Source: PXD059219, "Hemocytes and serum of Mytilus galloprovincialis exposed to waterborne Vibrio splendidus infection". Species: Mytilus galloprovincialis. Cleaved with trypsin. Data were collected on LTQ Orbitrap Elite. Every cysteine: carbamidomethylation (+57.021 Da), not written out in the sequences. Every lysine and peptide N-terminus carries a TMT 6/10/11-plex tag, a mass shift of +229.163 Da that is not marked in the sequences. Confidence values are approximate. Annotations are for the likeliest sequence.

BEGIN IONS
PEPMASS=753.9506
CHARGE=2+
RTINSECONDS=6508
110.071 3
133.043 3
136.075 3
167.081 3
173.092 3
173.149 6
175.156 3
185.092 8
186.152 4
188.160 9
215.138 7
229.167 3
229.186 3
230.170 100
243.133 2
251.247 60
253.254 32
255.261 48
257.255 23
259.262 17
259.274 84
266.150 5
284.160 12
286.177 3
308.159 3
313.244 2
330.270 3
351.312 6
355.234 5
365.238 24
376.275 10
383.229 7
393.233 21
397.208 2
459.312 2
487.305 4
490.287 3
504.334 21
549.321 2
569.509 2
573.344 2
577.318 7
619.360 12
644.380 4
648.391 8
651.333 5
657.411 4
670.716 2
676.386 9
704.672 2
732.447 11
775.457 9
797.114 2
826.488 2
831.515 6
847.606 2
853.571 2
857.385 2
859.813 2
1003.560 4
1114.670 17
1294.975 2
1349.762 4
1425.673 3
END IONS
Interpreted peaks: [(136.075, "immonium Y"), (230.170, "whole tag"), (266.150, "PSV-H2O internal"), (284.160, "PSV internal"), (286.177, "SVV internal"), (365.238, "a1"), (376.275, "y1"), (383.229, "PSVV internal"), (393.233, "b1"), (487.305, "y2-NH3"), (490.287, "b2"), (504.334, "y2"), (549.321, "a3"), (577.318, "b3"), (619.360, "y3"), (648.391, "a4"), (676.386, "b4"), (732.447, "y4"), (775.457, "b5"), (831.515, "y5"), (1003.560, "b7"), (1114.670, "y8")]
Best match: YPSVVIDQK, high, 99%
Calculated mass: 1505.8859 Da
Explained intensity: 44%
Backbone bonds with an ion: 8 of 8
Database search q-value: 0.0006
From protein: Integrin alpha 9 (MGAL_10B013679, A0A8B6HJY6)
Residues: 729-737
Taxon: Mytilus galloprovincialis
Measured neutral mass: 1505.887 Da
Residues whose order the peaks leave open: none